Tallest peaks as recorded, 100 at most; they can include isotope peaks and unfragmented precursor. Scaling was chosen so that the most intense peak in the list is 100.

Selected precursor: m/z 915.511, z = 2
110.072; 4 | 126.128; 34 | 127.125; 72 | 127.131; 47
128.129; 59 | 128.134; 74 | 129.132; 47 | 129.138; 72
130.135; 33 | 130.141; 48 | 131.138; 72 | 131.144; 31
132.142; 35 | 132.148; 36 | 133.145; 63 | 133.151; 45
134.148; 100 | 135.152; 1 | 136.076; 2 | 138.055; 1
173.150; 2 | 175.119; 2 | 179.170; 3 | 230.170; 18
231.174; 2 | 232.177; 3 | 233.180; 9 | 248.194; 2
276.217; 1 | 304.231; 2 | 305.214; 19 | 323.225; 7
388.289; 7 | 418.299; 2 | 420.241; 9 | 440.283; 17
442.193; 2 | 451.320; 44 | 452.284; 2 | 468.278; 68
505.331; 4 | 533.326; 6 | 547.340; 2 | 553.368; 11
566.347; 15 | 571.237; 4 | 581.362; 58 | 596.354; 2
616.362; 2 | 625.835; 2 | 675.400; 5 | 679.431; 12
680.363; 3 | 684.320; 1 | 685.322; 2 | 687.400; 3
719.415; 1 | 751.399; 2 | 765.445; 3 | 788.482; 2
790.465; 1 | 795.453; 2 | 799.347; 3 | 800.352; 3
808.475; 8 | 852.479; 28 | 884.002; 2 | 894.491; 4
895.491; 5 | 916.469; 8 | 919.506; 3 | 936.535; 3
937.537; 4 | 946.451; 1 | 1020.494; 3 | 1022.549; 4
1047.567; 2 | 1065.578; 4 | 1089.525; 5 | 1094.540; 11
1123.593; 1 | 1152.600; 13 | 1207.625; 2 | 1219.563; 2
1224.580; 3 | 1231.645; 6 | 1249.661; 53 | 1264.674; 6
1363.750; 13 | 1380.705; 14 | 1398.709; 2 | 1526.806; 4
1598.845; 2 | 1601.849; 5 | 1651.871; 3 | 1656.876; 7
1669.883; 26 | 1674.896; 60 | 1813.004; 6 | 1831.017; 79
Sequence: [TMTpro]-YLPSEQELDK[TMTpro] (confidence 99%)
Chemical formula: C70[13C]14H134N14[15N]4O26; Theoretical neutral mass: 1829.0068 Da; Share of listed intensity explained: 75%; Cleavages seen: 9 of 9; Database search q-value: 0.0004; Species: Python bivittatus; Stretches of unproven order: none
What each peak is: reporter at 126.128, reporter at 127.125, reporter at 127.131, reporter at 128.129, reporter at 128.134, reporter at 129.132, reporter at 129.138, reporter at 130.135, reporter at 130.141, reporter at 131.138, reporter at 131.144, reporter at 132.142, reporter at 132.148, reporter at 133.145, reporter at 133.151, reporter at 134.148, reporter at 135.152, immonium Y at 136.076, whole tag at 305.214, a1 at 440.283, int PSEQ at 442.193, y1 at 451.320, b1 at 468.278, a2 at 553.368, y2 at 566.347, int PSEQE at 571.237, b2 at 581.362, y3 at 679.431, int PSEQEL at 684.320, b4 at 765.445, y4-H2O at 790.465, y4 at 808.475, b5 at 894.491, y5-NH3 at 919.506, y5 at 936.535, y5 13C at 937.537, b6 at 1022.549, y6-H2O at 1047.567, y6 at 1065.578, y7 at 1152.600, y8-H2O at 1231.645, y8 at 1249.661, b8 at 1264.674

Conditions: Organism(s): Python bivittatus. The sample: material: heart ventricle tissue; mixed: pooled feeding timepoints (TMT multiplex). Proteolytic enzyme: trypsin. Run on Q Exactive HF-X. Fragment peaks have been charge-reduced to 1+ wherever their charge could be determined.